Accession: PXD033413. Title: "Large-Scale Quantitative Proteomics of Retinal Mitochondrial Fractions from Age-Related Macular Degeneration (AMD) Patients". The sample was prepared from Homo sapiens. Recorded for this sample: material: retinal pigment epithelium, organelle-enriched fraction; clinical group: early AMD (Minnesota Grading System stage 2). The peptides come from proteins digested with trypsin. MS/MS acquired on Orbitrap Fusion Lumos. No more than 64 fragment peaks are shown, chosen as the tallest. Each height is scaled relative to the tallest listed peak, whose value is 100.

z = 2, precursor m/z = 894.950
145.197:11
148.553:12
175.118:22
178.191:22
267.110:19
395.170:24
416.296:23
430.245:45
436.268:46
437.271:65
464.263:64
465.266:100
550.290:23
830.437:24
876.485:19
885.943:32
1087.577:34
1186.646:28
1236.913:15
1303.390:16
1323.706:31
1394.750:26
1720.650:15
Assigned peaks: y1 at 175.118 | y3 at 416.296 | y9 at 1087.577 | y10 at 1186.646 | y11 at 1323.706 | y12 at 1394.750 | y14++ at 830.437 | b2 at 267.110 | b3 at 395.170 | p-H2O++ at 885.943
Plausible peptides:
1. EHQAHVENLEADIKR: 99%
Modifications: none
Elemental formula: C75H121N25O26
Protein: Golgin subfamily A member 4 (GOLGA4, Q13439)
Observed mass: 1787.885 Da